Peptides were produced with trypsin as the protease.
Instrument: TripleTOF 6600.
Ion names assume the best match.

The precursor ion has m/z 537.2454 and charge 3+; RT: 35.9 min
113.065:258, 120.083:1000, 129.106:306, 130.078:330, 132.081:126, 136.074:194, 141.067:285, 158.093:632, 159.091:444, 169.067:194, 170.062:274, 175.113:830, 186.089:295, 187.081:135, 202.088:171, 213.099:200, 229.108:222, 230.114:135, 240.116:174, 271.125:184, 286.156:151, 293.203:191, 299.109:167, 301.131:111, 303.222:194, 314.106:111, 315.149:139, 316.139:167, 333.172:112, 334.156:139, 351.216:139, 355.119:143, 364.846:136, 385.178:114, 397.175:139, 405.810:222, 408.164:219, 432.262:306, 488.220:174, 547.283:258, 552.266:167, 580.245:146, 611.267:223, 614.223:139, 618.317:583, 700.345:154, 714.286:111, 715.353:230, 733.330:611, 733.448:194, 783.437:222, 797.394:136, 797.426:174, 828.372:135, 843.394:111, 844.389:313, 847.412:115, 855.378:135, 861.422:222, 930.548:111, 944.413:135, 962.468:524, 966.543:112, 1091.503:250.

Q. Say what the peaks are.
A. 120.083 [Imm-F], 158.093 [a2], 159.091 [Imm-W], 186.089 [b2], 303.222 [y2], 315.149 [b3-H2O], 432.262 [y3], 547.283 [y4], 618.317 [y5], 715.353 [y6-H2O], 843.394 [y7-H2O], 844.389 [y7-NH3], 861.422 [y7], 962.468 [y8], 1091.503 [y9]

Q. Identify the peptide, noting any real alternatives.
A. NAFWETQDADEKR
Confidence: 99%

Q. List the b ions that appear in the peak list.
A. b2.